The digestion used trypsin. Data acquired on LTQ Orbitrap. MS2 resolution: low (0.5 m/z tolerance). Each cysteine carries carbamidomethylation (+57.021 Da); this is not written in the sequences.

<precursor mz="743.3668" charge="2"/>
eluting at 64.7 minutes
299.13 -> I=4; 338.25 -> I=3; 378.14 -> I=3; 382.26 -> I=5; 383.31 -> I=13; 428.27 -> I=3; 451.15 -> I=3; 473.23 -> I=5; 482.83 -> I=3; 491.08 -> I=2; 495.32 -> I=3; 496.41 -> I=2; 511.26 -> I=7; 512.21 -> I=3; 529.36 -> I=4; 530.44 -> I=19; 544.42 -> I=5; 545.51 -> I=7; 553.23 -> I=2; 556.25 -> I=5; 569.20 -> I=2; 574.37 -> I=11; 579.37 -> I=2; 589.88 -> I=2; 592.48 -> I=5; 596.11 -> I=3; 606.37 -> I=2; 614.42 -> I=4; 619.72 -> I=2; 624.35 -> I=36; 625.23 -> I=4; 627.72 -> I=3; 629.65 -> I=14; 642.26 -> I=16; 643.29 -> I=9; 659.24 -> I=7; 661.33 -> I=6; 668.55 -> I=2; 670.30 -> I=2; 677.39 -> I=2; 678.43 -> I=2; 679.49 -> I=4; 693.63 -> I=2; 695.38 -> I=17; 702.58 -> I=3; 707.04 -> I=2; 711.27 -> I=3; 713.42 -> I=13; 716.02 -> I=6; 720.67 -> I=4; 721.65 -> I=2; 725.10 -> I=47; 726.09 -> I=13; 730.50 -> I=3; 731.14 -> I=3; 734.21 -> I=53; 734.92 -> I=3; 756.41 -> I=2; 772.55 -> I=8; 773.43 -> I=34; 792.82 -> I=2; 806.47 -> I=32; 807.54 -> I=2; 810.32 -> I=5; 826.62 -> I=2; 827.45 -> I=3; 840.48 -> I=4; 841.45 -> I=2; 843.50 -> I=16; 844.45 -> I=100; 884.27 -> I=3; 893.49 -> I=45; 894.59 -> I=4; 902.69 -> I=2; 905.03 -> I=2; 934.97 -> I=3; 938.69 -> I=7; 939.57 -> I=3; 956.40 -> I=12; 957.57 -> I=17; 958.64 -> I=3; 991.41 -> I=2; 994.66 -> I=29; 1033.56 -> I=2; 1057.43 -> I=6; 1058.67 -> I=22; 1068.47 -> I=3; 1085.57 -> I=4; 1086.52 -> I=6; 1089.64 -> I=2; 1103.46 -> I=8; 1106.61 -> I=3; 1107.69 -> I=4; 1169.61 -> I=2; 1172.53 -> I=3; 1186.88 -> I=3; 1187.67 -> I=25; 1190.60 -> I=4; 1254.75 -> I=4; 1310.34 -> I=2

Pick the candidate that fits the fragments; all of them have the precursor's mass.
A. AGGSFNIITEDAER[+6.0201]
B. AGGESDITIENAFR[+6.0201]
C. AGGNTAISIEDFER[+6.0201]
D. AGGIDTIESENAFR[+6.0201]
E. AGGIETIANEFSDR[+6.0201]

Pick E, AGGIETIANEFSDR[+6.0201].

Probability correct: 0.99
Fragment matches: [(299.13, "b(4)"), (383.31, "y(3)"), (428.27, "b(5)"), (511.26, "b(6)-H2O"), (512.21, "b(6)-H2O M+1"), (529.36, "b(6)"), (530.44, "y(4)"), (624.35, "b(7)-H2O"), (625.23, "b(7)-H2O M+1"), (642.26, "b(7) or y(5)-NH3"), (659.24, "y(5)"), (695.38, "b(8)-H2O"), (713.42, "b(8)"), (734.21, "precursor-H2O++"), (756.41, "y(6)-NH3"), (773.43, "y(6)"), (844.45, "y(7)"), (956.40, "b(10)"), (957.57, "y(8)"), (958.64, "y(8) M+1"), (1058.67, "y(9)"), (1085.57, "b(11)-H2O"), (1086.52, "b(11)-NH3"), (1103.46, "b(11)"), (1169.61, "y(10)-H2O"), (1172.53, "b(12)-H2O"), (1187.67, "y(10)"), (1190.60, "b(12)")]